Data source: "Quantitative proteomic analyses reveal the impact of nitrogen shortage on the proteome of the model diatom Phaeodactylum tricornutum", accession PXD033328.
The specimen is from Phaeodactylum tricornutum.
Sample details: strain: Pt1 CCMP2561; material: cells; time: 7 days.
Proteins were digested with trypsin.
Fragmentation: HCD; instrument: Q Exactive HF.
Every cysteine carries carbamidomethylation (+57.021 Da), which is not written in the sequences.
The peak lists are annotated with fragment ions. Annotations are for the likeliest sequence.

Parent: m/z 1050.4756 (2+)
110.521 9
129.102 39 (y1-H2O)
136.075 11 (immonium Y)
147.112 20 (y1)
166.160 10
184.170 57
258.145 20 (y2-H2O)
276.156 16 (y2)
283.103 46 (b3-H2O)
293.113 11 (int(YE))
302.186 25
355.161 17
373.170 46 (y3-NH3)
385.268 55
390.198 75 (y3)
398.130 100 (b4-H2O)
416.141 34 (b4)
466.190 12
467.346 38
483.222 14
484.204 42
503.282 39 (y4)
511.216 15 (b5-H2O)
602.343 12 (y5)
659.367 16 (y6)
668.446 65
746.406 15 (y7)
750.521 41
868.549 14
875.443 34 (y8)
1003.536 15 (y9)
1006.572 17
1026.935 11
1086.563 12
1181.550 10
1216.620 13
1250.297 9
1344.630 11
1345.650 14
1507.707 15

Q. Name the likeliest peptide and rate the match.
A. EGNDLYEEM[Oxidation]KESGVINEK
Match probability: 99%

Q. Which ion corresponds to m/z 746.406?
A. The annotation at m/z 746.406 is y7, which stands for the last 7 residues (SGVINEK), charge 1+.

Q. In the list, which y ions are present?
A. y1, y2, y3, y4, y5, y6, y7, y8 and y9.